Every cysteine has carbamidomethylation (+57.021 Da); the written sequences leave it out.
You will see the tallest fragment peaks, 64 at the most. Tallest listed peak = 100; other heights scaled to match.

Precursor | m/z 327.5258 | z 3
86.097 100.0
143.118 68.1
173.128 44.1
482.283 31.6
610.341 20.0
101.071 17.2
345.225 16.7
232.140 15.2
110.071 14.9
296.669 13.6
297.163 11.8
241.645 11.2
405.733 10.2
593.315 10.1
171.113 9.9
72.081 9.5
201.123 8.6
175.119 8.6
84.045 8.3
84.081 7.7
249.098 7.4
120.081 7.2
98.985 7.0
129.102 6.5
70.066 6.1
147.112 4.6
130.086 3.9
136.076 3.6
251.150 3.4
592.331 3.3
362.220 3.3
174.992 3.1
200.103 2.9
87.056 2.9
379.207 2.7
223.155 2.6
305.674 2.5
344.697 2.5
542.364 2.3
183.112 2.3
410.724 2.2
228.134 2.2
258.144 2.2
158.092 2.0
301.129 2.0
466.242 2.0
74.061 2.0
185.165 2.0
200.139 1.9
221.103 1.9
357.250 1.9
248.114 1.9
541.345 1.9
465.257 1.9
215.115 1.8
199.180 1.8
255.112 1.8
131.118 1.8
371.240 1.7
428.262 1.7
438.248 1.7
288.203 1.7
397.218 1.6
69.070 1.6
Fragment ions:
84.045 → imm. Q-NH3
86.097 → imm. L/I
101.071 → imm. Q
110.071 → imm. H
143.118 → a2
158.092 → y1-NH3
171.113 → b2
173.128 → LS-CO internal
175.119 → y1
183.112 → LS-H2O internal
201.123 → LS internal
215.115 → y2-NH3
223.155 → HI-CO internal
232.140 → y2
241.645 → y4^2
251.150 → HI internal
258.144 → b3
297.163 → y5-NH3^2
305.674 → y5^2
345.225 → y3
362.220 → y6^2
379.207 → LQH internal
397.218 → y7-NH3^2
405.733 → y7^2
465.257 → y4-NH3
466.242 → SLQH internal
482.283 → y4
593.315 → y5-NH3
610.341 → y5
Sequences that fit:
- GLSLQHIGR (0.99)
Modifications: none; Calculated monoisotopic mass: 979.5563 Da; Mass error: -0.8 ppm; Share of listed intensity explained: 77%; Cleavages seen: 7 of 8; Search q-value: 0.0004; Protein match: ERI1 exoribonuclease 3 (Eri3, Q8C460); Residues: 297-305; Residues the ladder does not order: G1-L2

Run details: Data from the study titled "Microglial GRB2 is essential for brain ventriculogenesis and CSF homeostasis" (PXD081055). Derived from Mus musculus. Sample conditions: material: whole brain; genotype: microglia-specific Grb2 knockout (Cx3cr1-Cre Grb2 fl/fl); health: hydrocephalus. Enzyme: trypsin. Fragmentation by HCD; spectra measured on Q Exactive Plus.